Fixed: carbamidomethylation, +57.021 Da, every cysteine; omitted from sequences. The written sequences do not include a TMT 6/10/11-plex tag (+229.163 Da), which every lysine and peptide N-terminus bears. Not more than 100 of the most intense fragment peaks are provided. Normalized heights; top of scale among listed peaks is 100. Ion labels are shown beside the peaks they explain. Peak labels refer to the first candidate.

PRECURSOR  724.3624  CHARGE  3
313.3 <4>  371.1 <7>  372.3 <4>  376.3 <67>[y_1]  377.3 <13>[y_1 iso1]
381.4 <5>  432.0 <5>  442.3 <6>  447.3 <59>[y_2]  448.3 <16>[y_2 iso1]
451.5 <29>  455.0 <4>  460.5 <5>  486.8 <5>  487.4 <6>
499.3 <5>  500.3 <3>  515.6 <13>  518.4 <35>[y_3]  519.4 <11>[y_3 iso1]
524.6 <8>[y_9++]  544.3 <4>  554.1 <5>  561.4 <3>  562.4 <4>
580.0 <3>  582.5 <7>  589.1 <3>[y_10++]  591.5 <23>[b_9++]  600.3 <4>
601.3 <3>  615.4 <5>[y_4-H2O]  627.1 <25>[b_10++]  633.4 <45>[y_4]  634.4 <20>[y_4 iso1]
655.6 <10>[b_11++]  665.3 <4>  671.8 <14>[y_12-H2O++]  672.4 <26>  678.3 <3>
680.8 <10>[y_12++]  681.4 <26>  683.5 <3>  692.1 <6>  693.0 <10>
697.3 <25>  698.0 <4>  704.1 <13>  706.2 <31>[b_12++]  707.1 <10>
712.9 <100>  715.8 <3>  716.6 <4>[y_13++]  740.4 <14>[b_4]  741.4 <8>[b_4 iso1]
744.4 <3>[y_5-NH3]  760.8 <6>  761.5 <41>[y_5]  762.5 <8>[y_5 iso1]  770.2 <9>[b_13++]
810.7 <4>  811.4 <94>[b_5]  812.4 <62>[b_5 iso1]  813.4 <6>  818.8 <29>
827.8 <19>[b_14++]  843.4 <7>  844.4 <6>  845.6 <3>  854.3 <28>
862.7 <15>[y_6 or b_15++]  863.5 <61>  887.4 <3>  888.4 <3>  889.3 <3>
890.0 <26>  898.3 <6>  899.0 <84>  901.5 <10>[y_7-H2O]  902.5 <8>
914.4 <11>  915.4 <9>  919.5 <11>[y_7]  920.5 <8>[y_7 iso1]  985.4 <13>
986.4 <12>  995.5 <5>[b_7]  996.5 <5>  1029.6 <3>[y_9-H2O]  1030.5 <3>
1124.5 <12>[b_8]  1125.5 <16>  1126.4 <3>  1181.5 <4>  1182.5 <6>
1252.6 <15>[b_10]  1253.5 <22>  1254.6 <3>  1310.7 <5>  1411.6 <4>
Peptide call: SM(+15.99)EFAPSEGAGTQDAAK
ID confidence: almost certain
Other candidates: none in contention
PTMs: oxidation on M2
Elemental formula: C86[13C]8H149N21[15N]2O33S
Theoretical neutral mass: 2170.0618 Da
Share of listed intensity explained: 49%
Backbone bonds with an ion: 12 of 16
From protein: Homeobox protein cut-like 1 (CUX1, P39880)
Location: 363-379
Precursor neutral mass: 2170.065 Da
Order taken from the database: S1-F4, P6-S7

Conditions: Sample origin: Homo sapiens. The sample: run type: fraction series; strain: Jurkat; material: cells; health: T-cell acute lymphoblastic leukemia cell line; time: 4 hours; tmt channels: vehicle (DMSO) x3, ALV1 1 µM, ALV2 1 µM; fraction: 3. The enzyme used for digestion was trypsin. Instrument: Orbitrap Fusion Lumos (fragmentation by CID). Low-resolution MS/MS; allow 0.5 m/z on fragment masses.